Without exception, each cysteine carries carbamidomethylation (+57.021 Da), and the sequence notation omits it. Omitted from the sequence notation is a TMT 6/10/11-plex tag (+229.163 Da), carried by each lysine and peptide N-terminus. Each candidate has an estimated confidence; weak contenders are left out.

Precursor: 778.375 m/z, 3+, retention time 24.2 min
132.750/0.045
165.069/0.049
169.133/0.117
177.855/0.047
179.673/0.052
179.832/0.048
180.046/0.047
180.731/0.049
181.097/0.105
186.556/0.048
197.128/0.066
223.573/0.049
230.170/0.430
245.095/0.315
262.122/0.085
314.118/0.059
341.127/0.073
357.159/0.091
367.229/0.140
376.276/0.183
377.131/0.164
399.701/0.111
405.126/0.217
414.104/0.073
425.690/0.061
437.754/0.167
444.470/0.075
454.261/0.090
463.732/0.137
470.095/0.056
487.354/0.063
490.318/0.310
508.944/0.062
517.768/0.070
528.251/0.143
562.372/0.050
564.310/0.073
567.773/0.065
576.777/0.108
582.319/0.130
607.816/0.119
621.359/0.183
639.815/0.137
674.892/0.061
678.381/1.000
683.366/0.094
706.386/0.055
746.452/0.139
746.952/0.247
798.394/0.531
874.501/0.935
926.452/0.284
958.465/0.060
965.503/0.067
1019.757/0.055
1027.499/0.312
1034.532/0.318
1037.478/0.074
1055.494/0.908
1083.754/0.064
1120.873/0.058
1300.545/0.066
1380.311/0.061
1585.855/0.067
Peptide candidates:
1) HSQTDQEPM(ox)CPVGMNK | almost certain
Modified residues: oxidation on M9; Elemental formula: C90[13C]8H159N25[15N]2O32S3; Monoisotopic mass: 2332.1016 Da; Matched intensity: 77%; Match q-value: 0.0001; Protein: Collagen IV NC1 domain-containing protein (COL4A2, A0ABI7WGK8); Position in protein: 1495-1510; Stretches of unproven order: P11-V12
Interpreted peaks:
132.750/0.045 unknown
165.069/0.049 unknown
169.133/0.117 internal PV-CO
177.855/0.047 unknown
179.673/0.052 unknown
179.832/0.048 unknown
180.046/0.047 unknown
180.731/0.049 unknown
181.097/0.105 unknown
186.556/0.048 unknown
197.128/0.066 internal PV
223.573/0.049 unknown
230.170/0.430 intact tag
245.095/0.315 internal PM(ox)
262.122/0.085 unknown
314.118/0.059 unknown
341.127/0.073 unknown
357.159/0.091 internal CPV
367.229/0.140 b1
376.276/0.183 y1
377.131/0.164 unknown
399.701/0.111 b5++
405.126/0.217 internal PM(ox)C
414.104/0.073 unknown
425.690/0.061 unknown
437.754/0.167 y6++
444.470/0.075 unknown
454.261/0.090 b2
463.732/0.137 b6++
470.095/0.056 unknown
487.354/0.063 unknown
490.318/0.310 y2
508.944/0.062 unknown
517.768/0.070 y7++
528.251/0.143 b7++
562.372/0.050 unknown
564.310/0.073 b3-H2O
567.773/0.065 b8-H2O++
576.777/0.108 b8++
582.319/0.130 b3
607.816/0.119 y9-CH4SO++
621.359/0.183 y3
639.815/0.137 y9++
674.892/0.061 unknown
678.381/1.000 y4
683.366/0.094 b4
706.386/0.055 unknown
746.452/0.139 unknown
746.952/0.247 unknown
798.394/0.531 b5
874.501/0.935 y6
926.452/0.284 b6
958.465/0.060 unknown
965.503/0.067 unknown
1019.757/0.055 unknown
1027.499/0.312 a7
1034.532/0.318 y7
1037.478/0.074 b7-H2O
1055.494/0.908 b7
1083.754/0.064 unknown
1120.873/0.058 unknown
1300.545/0.066 unknown
1380.311/0.061 unknown
1585.855/0.067 unknown

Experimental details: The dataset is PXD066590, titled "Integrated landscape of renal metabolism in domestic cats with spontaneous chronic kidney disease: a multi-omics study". The sample was taken from Felis catus. Experimental condition: material: kidney medulla. The proteins were cleaved with trypsin. Measurements were performed with Orbitrap Fusion Lumos as the instrument.